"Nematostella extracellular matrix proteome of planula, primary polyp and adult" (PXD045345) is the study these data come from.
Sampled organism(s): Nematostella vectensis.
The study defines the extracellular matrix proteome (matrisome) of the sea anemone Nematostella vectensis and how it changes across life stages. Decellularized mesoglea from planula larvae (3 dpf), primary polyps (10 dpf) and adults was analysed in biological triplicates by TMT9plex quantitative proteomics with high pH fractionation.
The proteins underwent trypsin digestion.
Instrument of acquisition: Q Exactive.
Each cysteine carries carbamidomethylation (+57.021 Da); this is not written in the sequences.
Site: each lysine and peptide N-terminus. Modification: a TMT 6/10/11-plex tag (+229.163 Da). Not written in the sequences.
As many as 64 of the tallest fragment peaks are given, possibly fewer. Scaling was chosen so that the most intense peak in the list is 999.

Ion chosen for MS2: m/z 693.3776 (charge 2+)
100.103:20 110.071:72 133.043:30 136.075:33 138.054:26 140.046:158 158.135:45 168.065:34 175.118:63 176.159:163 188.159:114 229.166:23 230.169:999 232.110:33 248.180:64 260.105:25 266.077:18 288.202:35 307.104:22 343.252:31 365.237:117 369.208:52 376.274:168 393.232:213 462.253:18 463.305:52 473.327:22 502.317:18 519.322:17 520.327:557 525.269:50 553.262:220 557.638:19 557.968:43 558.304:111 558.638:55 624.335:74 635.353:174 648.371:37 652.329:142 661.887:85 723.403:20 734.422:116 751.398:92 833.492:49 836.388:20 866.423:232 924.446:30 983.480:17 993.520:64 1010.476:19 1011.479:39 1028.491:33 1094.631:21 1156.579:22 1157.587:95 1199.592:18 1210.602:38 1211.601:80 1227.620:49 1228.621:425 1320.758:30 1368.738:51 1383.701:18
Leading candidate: YCVVDGSK [0.99]
Modified residues: only the fixed ones | Calculated mass: 1384.7426 Da | Precursor mass error: -1.4 ppm | Intensity explained: 60%
Annotation:
100.103 20 n/a
110.071 72 n/a
133.043 30 immonium C(cam)
136.075 33 immonium Y
138.054 26 n/a
140.046 158 n/a
158.135 45 n/a
168.065 34 n/a
175.118 63 n/a
176.159 163 n/a
188.159 114 n/a
229.166 23 n/a
230.169 999 intact tag
232.110 33 int CV-CO
248.180 64 n/a
260.105 25 int CV
266.077 18 n/a
288.202 35 n/a
307.104 22 n/a
343.252 31 n/a
365.237 117 a1
369.208 52 n/a
376.274 168 y1
393.232 213 b1
462.253 18 n/a
463.305 52 y2
473.327 22 n/a
502.317 18 y3-H2O
519.322 17 n/a
520.327 557 y3
525.269 50 a2
553.262 220 b2
557.638 19 n/a
557.968 43 n/a
558.304 111 n/a
558.638 55 n/a
624.335 74 a3
635.353 174 y4
648.371 37 n/a
652.329 142 b3
661.887 85 n/a
723.403 20 a4
734.422 116 y5
751.398 92 b4
833.492 49 y6
836.388 20 n/a
866.423 232 b5
924.446 30 n/a
983.480 17 n/a
993.520 64 y7
1010.476 19 b7
1011.479 39 n/a
1028.491 33 n/a
1094.631 21 n/a
1156.579 22 n/a
1157.587 95 n/a
1199.592 18 n/a
1210.602 38 n/a
1211.601 80 n/a
1227.620 49 n/a
1228.621 425 n/a
1320.758 30 n/a
1368.738 51 n/a
1383.701 18 n/a